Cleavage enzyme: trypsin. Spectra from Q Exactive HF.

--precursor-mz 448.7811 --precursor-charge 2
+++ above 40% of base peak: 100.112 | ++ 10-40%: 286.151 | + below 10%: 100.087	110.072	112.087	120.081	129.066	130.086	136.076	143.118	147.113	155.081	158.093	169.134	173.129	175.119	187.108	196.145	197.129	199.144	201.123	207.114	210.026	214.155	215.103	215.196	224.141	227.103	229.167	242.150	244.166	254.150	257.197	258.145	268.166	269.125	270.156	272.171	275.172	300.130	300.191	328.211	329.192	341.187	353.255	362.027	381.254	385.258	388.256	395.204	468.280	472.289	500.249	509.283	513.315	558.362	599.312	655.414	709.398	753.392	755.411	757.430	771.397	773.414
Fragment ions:
ion	m/z
y1	147.113
y2	275.172
y3	388.256
y5	558.362
y6	655.414
y6^2	328.211
b2	242.150
y1-NH3	130.086
y2-NH3	258.145
b2-H2O	224.141
a2	214.155
Proposed sequence: QIPGLIQK - 0.90
Modifications: none | Molecular formula: C41H73N11O11 | Explained intensity: 9% | Bonds covered: 5 of 7 | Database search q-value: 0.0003 | Neutral mass: 895.548 Da